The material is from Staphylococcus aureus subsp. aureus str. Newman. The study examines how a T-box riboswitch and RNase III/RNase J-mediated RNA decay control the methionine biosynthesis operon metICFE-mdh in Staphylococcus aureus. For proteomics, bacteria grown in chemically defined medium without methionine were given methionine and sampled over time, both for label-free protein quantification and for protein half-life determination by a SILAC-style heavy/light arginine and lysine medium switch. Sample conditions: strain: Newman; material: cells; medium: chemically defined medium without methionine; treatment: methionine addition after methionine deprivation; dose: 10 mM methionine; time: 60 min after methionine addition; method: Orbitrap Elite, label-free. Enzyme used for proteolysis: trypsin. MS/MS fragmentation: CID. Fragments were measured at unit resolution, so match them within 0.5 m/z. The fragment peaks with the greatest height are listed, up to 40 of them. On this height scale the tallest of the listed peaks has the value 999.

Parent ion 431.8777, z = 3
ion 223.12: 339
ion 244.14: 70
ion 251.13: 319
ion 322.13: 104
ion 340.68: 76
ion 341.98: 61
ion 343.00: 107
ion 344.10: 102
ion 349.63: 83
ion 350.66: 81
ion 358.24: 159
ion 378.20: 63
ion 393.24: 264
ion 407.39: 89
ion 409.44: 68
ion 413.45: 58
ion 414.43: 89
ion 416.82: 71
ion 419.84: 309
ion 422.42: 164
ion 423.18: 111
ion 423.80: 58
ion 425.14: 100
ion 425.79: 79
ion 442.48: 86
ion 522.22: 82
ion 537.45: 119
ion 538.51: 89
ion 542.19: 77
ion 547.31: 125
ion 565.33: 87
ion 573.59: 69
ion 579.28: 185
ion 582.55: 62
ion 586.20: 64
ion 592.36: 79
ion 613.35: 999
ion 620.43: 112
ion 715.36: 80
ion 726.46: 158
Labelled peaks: 322.13 [y2], 358.24 [b6++], 393.24 [y3], 522.22 [y4], 547.31 [y9++], 579.28 [y5], 586.20 [b5], 715.36 [b6]
Interpretation: SIRDNEGEAFR (confidence 99%)
Modified residues: none
Formula: C53H84N18O20
Bond coverage: 6 of 10
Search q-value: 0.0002
Protein's organism: Staphylococcus aureus
Residues the ladder does not order: S1-I2, R3-N5, F10-R11